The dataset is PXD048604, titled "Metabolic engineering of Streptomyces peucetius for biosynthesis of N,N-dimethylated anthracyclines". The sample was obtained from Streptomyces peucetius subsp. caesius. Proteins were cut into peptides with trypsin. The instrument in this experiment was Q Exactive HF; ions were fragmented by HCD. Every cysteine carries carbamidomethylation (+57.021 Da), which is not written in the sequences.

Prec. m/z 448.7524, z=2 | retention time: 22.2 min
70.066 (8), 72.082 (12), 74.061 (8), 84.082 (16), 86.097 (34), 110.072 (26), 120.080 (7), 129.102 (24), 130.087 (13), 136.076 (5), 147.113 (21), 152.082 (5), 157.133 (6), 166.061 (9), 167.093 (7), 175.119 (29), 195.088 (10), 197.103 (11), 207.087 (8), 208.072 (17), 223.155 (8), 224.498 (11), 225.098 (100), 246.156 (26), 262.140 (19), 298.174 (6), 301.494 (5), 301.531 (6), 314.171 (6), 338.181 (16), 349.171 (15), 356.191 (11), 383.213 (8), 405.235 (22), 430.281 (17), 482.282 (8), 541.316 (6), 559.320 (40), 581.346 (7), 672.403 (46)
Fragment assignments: y1 175.119, y2 246.156, y4 430.281, y5 559.320, y6 672.403, y7^2+ 405.235, b2 225.098, b3 338.181, b2-H2O 207.087, a2 197.103, internal IEA 314.171, immonium L/I 86.097, immonium H 110.072
Proposed peptide: SHIEALAR (99%)
Formula: C38H65N13O12 | Error: +3.0 ppm | Share of listed intensity explained: 58% | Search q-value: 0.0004